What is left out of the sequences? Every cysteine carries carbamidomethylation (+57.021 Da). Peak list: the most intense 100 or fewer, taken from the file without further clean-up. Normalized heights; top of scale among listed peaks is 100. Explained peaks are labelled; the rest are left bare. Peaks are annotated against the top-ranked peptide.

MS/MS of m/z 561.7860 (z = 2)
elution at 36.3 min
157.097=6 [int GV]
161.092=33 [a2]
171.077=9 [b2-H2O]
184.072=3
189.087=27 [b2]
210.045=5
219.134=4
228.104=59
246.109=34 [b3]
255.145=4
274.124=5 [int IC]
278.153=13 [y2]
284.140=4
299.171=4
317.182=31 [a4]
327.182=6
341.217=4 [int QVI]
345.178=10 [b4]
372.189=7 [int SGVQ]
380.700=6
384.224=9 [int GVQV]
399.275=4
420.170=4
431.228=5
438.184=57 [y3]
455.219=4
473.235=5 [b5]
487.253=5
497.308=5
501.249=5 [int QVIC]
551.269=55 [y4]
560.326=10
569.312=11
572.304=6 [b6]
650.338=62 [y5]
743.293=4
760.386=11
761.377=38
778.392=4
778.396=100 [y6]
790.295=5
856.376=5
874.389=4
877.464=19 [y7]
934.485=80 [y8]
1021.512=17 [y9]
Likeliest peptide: TSGVQVICMK, 0.99
Modifications: only the fixed ones; Formula: C46H83N13O15S2; Calculated mass: 1121.5573 Da; Backbone bonds with an ion: 8 of 9; Protein match: AP-2 complex subunit mu (Ap2m1, P84092); Position in protein: 330-339; Neutral mass: 1121.557 Da; Cleavage: one end was not made by the enzyme

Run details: Taxonomy: Rattus rattus. Proteins were cut into peptides with trypsin. Run on LTQ Orbitrap Elite.